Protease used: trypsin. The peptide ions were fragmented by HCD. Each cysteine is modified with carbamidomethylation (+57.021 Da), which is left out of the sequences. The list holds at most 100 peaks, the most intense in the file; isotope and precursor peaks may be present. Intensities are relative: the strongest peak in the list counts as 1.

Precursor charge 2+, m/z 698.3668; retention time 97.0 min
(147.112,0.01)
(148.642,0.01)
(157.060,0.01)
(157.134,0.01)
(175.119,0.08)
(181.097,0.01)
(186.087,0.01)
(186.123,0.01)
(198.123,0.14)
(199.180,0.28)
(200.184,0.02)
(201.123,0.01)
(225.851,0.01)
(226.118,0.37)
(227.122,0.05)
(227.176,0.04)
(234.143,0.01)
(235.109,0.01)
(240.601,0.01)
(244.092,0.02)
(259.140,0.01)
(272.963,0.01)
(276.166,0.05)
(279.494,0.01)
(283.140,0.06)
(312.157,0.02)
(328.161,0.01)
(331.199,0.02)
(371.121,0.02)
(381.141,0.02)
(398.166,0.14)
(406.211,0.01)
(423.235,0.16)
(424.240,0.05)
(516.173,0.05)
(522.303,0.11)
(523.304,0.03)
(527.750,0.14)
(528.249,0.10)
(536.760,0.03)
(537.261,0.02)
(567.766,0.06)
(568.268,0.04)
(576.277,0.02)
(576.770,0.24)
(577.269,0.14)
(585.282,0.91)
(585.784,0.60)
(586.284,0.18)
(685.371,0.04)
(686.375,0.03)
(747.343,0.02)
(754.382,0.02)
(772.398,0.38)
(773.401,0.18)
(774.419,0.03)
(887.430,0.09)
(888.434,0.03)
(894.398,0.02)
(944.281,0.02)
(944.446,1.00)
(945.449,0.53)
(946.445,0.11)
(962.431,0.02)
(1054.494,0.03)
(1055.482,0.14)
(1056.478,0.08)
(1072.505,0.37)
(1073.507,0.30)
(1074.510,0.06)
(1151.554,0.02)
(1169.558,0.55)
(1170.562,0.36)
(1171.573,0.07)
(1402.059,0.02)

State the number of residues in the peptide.
It contains 12 residues.

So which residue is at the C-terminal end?
Arginine, R.

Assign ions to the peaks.
m/z 175.12: y1 +R
m/z 276.17: y2 +T
m/z 423.24: y3 +F
m/z 522.30: y4 +V
m/z 685.37: y5 +Y
m/z 772.40: y6 +S
m/z 887.43: y7 +D
m/z 944.45: y8 +G
m/z 1072.51: y9 +Q
m/z 536.76: y9^2
m/z 1169.56: y10 +P
m/z 585.28: y10^2
m/z 227.18: b2 +LI
m/z 259.14: y2-NH3
m/z 406.21: y3-NH3
m/z 754.38: y6-H2O
m/z 1054.49: y9-H2O
m/z 1055.48: y9-NH3
m/z 527.75: y9-H2O^2
m/z 1151.55: y10-H2O
m/z 576.28: y10-H2O^2
m/z 576.77: y10-NH3^2
m/z 199.18: a2
m/z 186.09: QG internal
m/z 198.12: PQ-CO internal
m/z 226.12: PQ internal
m/z 283.14: PQG internal
m/z 398.17: PQGD internal
m/z 200.18: a2 isotope
m/z 227.12: PQ internal isotope
m/z 424.24: y3 isotope
m/z 523.30: y4 isotope
m/z 528.25: y9-H2O^2 isotope
m/z 537.26: y9^2 isotope
m/z 577.27: y10-NH3^2 isotope
m/z 585.78: y10^2 isotope
m/z 586.28: y10^2 2nd isotope
m/z 686.38: y5 isotope
m/z 773.40: y6 isotope
m/z 888.43: y7 isotope
m/z 945.45: y8 isotope
m/z 946.45: y8 2nd isotope
m/z 1056.48: y9-NH3 isotope
m/z 1073.51: y9 isotope
m/z 1074.51: y9 2nd isotope
m/z 1170.56: y10 isotope
m/z 1171.57: y10 2nd isotope

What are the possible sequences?
LIPQGDSYVFTR, probability 99%

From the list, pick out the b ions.
b2.